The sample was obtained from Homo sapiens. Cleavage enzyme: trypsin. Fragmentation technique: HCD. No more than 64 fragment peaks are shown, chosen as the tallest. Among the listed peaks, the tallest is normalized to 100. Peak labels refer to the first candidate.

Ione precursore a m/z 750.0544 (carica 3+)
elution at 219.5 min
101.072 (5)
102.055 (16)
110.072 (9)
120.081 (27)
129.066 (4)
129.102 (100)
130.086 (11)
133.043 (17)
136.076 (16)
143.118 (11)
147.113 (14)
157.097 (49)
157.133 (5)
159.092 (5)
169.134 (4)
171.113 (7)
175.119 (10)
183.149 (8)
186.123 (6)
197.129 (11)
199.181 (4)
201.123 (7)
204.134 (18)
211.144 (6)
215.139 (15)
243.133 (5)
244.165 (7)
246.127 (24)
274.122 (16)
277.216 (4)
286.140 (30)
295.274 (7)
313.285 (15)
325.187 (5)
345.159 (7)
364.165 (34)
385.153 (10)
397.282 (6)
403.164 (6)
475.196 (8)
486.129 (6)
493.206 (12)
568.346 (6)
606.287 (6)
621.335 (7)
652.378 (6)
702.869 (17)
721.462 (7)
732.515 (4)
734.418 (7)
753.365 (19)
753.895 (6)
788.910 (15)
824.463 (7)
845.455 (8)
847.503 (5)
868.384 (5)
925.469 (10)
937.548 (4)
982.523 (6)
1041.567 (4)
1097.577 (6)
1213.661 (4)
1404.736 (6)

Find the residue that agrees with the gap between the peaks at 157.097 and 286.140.
A gap of 129.043 fits glutamate (E), residue mass 129.043.

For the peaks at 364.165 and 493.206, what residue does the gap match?
The separation is 129.041, consistent with glutamate (E) at residue mass 129.043.

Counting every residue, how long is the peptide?
It has 20 residues.

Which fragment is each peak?
y1 +K (147.113) | y2 +G (204.134) | y3 +C(cam) (364.165) | y4 +E (493.206) | y5 +L (606.287) | y6 +F (753.365) | y7 +D (868.384) | y12 (1404.736) | y12(2+) (702.869) | y14(2+) +AT (788.910) | y15(2+) +I (845.455) | y16(2+) +C(cam) (925.469) | b2 +GV (157.097) | b3 +E (286.140) | y1-NH3 (130.086) | y2-H2O (186.123) | y4-H2O (475.196) | a2 (129.102) | internal-EI-CO (215.139) | internal-EI (243.133) | internal-IC(cam)-CO (246.127) | internal-IC(cam) (274.122) | internal-C(cam)IA (345.159) | internal-EIC(cam)-H2O (385.153) | internal-EIC(cam) (403.164) | internal-PGRLID (652.378) | E immonium (102.055) | F immonium (120.081) | C(cam) immonium (133.043)

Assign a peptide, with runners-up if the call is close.
GVEIC(cam)IATPGRLIDFLEC(cam)GK, 0.99

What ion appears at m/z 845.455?
The peak at m/z 845.455 is the ion y15(2+), which here means the last 15 residues (IATPGRLIDFLECGK), charge 2+.